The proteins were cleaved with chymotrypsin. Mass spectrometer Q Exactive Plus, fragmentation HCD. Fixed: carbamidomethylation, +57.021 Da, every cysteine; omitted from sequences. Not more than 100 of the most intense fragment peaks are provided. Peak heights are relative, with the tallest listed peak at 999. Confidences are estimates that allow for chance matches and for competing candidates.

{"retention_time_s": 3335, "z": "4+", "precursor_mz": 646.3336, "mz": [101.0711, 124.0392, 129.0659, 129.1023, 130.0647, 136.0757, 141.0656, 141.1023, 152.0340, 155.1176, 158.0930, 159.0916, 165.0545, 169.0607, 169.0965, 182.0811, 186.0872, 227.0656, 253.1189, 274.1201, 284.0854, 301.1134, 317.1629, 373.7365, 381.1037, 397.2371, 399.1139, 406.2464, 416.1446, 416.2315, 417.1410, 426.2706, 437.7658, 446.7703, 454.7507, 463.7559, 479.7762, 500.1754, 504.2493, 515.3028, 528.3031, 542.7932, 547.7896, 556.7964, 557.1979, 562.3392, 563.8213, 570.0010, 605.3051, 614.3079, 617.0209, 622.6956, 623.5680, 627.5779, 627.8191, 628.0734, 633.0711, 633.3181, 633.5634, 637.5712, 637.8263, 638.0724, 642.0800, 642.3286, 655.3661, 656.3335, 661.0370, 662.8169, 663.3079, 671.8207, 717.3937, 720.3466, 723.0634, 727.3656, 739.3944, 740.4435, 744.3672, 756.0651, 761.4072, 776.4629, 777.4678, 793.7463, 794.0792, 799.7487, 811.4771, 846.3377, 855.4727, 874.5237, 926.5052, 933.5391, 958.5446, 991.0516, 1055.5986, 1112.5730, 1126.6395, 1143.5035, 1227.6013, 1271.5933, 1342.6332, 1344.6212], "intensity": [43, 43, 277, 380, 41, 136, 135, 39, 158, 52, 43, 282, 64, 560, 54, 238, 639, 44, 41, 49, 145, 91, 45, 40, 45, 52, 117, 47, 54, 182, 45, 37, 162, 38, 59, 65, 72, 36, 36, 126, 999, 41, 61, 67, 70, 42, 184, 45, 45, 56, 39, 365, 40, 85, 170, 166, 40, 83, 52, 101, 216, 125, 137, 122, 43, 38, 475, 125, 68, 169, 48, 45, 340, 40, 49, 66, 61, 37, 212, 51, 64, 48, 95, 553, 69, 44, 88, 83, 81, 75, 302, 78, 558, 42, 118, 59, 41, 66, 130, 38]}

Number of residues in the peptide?
It contains 24 residues.

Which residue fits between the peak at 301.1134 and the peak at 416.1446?
Delta = 115.0312; match: aspartate (D) (residue mass 115.0269).

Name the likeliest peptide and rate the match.
GQDDWN(deam)GTRPSLKAPPARPVKGAY
P(correct): 98%
Other possibilities: none

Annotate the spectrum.
- 182.0811: y1
- 253.1189: y2
- 958.5446: y9
- 479.7762: y9(2+)
- 1055.5986: y10
- 528.3031: y10(2+)
- 1126.6395: y11
- 563.8213: y11(2+)
- 570.0010: y16(3+)
- 933.5391: y18(2+)
- 622.6956: y18(3+)
- 991.0516: y19(2+)
- 661.0370: y19(3+)
- 723.0634: y20(3+)
- 761.4072: y21(3+)
- 799.7487: y22(3+)
- 186.0872: b2
- 301.1134: b3
- 416.1446: b4
- 169.0607: b2-NH3
- 284.0854: b3-NH3
- 399.1139: b4-NH3
- 158.0930: a2
- 642.0800: prec-NH3(4+)
- 129.0659: GA internal
- 141.1023: AP-CO internal
- 169.0965: AP internal
- 417.1410: DDW internal
- 426.2706: PSLK internal
- 101.0711: imm. Q
- 136.0757: imm. Y
- 159.0916: imm. W
- 642.3286: prec-NH3(4+) 13C

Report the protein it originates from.
KH domain-containing, RNA-binding, signal transduction-associated protein 1 (KHDRBS1, Q07666), residues 412 to 435.

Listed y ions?
y1, y2, y9, y10, y11, y16, y18, y19, y20, y21 and y22.